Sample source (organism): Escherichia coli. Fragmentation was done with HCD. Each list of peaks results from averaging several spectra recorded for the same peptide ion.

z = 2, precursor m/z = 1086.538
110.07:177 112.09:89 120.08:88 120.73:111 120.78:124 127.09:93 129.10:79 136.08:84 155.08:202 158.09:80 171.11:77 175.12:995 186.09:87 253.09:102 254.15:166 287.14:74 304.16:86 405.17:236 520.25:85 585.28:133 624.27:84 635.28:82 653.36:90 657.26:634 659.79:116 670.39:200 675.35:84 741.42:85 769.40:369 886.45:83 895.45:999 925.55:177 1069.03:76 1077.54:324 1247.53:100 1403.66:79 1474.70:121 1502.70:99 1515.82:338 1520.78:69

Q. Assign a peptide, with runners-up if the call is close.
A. {"GPLDHDGFSAVEAIAPGVIER with a sodium ion in place of a proton (+21.982 Da) (unlocalised)": 0.99}

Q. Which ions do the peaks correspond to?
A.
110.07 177 imm. H
112.09 89 imm. R-17
120.08 88 imm. F
120.73 111 unassigned
120.78 124 unassigned
127.09 93 a2
129.10 79 unassigned
136.08 84 unassigned
155.08 202 b2
158.09 80 y1-17
171.11 77 int. AV
175.12 995 y1
186.09 87 unassigned
253.09 102 int. DH
254.15 166 int. PGV
287.14 74 y2-17
304.16 86 y2
405.17 236 unassigned
520.25 85 b5
585.28 133 unassigned
624.27 84 b12(2+)
635.28 82 unassigned
653.36 90 y6-17
657.26 634 b6
659.79 116 b13(2+)
670.39 200 y6
675.35 84 unassigned
741.42 85 y7
769.40 369 unassigned
886.45 83 y17-18(2+)
895.45 999 y17(2+)
925.55 177 y9
1069.03 76 unassigned
1077.54 324 precursor-18(2+)
1247.53 100 b12
1403.66 79 unassigned
1474.70 121 a15
1502.70 99 b15
1515.82 338 y15
1520.78 69 unassigned

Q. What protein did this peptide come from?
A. ATP synthase subunit alpha (atpA, P0ABB0), residues 119 to 139.